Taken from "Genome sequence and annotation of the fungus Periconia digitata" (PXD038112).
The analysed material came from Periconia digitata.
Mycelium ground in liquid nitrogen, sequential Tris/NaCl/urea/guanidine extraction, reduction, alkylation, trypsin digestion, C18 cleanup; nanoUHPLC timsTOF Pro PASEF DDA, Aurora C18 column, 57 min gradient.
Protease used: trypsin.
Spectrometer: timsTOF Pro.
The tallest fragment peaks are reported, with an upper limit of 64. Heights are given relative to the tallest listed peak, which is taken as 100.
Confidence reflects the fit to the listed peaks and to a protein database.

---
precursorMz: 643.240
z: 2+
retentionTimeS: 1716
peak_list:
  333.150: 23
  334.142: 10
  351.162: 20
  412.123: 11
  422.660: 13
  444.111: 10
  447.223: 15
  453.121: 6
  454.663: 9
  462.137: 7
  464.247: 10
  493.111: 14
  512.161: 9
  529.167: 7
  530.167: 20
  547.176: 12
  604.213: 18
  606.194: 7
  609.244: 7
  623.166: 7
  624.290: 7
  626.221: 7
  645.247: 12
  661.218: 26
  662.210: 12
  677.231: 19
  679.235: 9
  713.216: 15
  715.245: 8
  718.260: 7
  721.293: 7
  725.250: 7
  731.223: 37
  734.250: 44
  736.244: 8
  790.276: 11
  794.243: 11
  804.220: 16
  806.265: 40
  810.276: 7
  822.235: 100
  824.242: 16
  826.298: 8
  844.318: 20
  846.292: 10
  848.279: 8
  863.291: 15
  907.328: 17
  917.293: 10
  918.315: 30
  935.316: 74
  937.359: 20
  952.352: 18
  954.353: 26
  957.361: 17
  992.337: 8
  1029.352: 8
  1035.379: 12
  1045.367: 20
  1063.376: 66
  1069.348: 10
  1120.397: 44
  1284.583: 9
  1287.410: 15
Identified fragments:
351.16 y3 +QGF
464.25 y4 +L
547.18 b5
662.21 b6 +D
822.24 b7 +C[+57.0215]
935.32 b8 +L
1063.38 b9 +Q
1120.40 b10 +G
334.14 y3-NH3
447.22 y4-NH3
721.29 y6-H2O
529.17 b5-H2O
804.22 b7-H2O
1045.37 b9-H2O
794.24 a7
907.33 a8
1035.38 a9
493.11 GC[+57.0215]DC[+57.0215] internal
Possible identities: {"EAEGC[+57.0215]DC[+57.0215]LQGF": "very high"}
Molecular formula: C51H76N14O21S2; Theoretical neutral mass: 1284.4751 Da; Matched intensity: 42%; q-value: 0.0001; Protein: Tubulin beta chain (PDIGIT_LOCUS981, A0A9W4XDQ7); Residues: 183-193; Neutral mass: 1284.465 Da; Peptide ends: one end was not made by the enzyme